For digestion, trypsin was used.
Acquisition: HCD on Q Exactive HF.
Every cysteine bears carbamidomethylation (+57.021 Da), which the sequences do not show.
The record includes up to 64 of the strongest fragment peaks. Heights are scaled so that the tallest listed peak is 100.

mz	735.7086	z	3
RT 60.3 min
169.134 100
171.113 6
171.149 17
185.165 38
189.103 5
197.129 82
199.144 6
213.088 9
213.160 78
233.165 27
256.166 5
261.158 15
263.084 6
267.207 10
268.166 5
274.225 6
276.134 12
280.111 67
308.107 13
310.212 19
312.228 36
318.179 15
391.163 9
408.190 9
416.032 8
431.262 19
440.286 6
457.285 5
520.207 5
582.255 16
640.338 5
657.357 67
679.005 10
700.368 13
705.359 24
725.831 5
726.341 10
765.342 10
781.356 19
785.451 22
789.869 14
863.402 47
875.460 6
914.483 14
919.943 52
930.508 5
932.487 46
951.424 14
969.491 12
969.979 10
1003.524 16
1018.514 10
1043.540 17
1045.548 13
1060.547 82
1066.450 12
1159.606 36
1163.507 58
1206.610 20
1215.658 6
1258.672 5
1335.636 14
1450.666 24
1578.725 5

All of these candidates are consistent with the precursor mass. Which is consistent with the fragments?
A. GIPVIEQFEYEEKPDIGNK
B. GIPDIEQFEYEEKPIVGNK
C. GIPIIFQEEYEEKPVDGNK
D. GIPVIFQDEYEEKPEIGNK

GIPVIFQDEYEEKPEIGNK (D). For the b and y ions, the match counts are 8 for A, 8 for B, 5 for C and 18 for D.

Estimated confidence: very strong, 99%
Fragment assignments:
ion	m/z
b2	171.113
y2	261.158
b3	268.166
internal-IPV	310.212
y3	318.179
internal-FQD	391.163
y4	431.262
internal-FQDE	520.207
y6-NH3	640.338
y6	657.357
y17^3	679.005
internal-PVIFQD	700.368
y12^2	725.831
y13-NH3^2	781.356
y7	785.451
y13^2	789.869
y14^2	863.402
y8	914.483
y15^2	919.943
y16^2	969.491
y9	1043.540
y10	1206.610
y11	1335.636
y12	1450.666
y13	1578.725
Further peaks fit a co-eluting peptide: VLVVGAGGIGCEVLK, 2+, precursor 735.92. Ions: b2 213.160, b3 312.228, y6 705.359, y8 875.460, y9 932.487, y10 1003.524, y11 1060.547